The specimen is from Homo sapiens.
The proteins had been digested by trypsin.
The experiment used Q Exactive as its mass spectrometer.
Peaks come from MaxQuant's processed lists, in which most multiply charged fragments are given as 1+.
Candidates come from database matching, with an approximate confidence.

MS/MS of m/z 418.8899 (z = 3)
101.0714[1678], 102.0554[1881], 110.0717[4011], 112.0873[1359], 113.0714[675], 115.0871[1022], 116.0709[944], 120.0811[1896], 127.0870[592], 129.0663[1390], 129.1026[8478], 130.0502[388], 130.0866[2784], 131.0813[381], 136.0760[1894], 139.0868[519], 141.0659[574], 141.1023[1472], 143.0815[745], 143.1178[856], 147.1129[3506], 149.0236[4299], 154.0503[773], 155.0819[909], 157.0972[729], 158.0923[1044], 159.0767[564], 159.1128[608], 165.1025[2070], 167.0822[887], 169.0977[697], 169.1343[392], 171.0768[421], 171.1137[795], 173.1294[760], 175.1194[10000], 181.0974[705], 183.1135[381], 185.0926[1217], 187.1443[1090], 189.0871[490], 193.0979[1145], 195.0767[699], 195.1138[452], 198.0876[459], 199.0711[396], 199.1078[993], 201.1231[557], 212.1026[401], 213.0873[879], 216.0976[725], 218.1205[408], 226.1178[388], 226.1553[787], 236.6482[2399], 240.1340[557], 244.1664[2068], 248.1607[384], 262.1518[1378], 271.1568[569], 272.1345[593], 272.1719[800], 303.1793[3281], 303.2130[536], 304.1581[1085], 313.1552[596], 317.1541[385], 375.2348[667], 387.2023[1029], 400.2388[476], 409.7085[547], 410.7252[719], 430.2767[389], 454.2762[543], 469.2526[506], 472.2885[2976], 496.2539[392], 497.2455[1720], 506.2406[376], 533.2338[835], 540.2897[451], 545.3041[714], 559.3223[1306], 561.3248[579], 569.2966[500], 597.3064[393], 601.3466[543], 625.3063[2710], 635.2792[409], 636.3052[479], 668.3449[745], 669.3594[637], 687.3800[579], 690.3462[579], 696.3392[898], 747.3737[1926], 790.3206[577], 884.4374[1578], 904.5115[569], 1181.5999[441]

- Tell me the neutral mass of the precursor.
  1253.648 Da, obtained as 3 × (m/z − 1.00728).

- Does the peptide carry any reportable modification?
  No, none.

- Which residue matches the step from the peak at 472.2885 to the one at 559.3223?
  Gap 87.0338: serine (S), residue mass 87.0320.

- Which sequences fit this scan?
  DRPGAAGASPTVR - 99%

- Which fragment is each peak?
  imm R-NH3 = 112.0873 | y(1)-NH3 = 158.0923 | y(1) = 175.1194 | internal-GAS-H2O = 198.0876 | internal-GAS = 216.0976 | internal-PGA = 226.1178 | y(4) 2+ = 236.6482 | y(5)-H2O 2+ = 271.1568 | b(2) = 272.1345 | b(7) 2+ = 313.1552 | y(3) = 375.2348 | y(4)-H2O = 454.2762 | a(5) = 469.2526 | y(4) = 472.2885 | b(5) = 497.2455 | y(5) = 559.3223 | b(7) = 625.3063 | a(8) = 668.3449 | y(7)-H2O = 669.3594 | y(7) = 687.3800 | b(8) = 696.3392

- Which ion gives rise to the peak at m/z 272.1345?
  You are looking at b(2) at m/z 272.1345, which corresponds to the first 2 residues (DR), charge 1+.

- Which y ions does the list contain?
  y1, y3, y4, y5 and y7.

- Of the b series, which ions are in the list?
  b2, b5, b7 and b8.

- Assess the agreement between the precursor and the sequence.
  The m/z should be 418.8898 in theory, so the error is +0.2 ppm.